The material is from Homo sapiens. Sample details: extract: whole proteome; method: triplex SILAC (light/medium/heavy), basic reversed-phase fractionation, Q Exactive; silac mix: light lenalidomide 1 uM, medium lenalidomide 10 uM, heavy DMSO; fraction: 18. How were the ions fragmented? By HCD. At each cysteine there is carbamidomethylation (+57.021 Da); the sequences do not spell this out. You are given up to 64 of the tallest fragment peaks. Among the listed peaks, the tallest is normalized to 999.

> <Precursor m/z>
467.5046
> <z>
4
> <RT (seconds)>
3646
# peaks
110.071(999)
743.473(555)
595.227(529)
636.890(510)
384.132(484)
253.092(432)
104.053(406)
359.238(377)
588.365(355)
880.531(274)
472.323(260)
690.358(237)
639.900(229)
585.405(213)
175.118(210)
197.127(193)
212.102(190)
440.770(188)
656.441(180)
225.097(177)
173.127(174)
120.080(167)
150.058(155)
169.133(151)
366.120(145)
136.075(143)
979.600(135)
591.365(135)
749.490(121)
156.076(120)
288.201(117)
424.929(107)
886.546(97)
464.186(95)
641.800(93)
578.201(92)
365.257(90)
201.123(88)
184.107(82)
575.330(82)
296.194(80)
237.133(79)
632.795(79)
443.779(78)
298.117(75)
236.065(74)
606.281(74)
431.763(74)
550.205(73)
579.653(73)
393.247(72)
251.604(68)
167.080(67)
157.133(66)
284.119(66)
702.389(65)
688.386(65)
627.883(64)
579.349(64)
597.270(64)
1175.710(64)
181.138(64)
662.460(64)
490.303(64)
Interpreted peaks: 175.118 = y1; 288.201 = y2; 359.238 = y3; 472.323 = y4; 585.405 = y5; 656.441 = y6; 743.473 = y7; 880.531 = y8; 440.770 = y8++; 979.600 = y9; 490.303 = y9++; 1175.710 = y11; 588.365 = y11++; 636.890 = y12++; 424.929 = y12+++; 384.132 = b3; 595.227 = b5; 298.117 = b5++; 606.281 = b11++; 641.800 = b12++; 431.763 = y8-H2O++; 627.883 = y12-H2O++; 366.120 = b3-H2O; 578.201 = b5-NH3; 632.795 = b12-H2O++; 169.133 = int. PV-CO; 184.107 = int. PN-CO; 197.127 = int. PV; 212.102 = int. PN; 225.097 = int. HS; 237.133 = int. VH; 253.092 = int. DH; 296.194 = int. PVV; 393.247 = int. PPVV; 464.186 = int. DHPN; 104.053 = immonium M; 110.071 = immonium H
Ranked matches:
* MDHPNPPVVHSALLALR [very strong, 99%]
Precursor mass error: -2.2 ppm; Intensity explained: 75%; Bond coverage: 12 of 16; Measured neutral mass: 1865.989 Da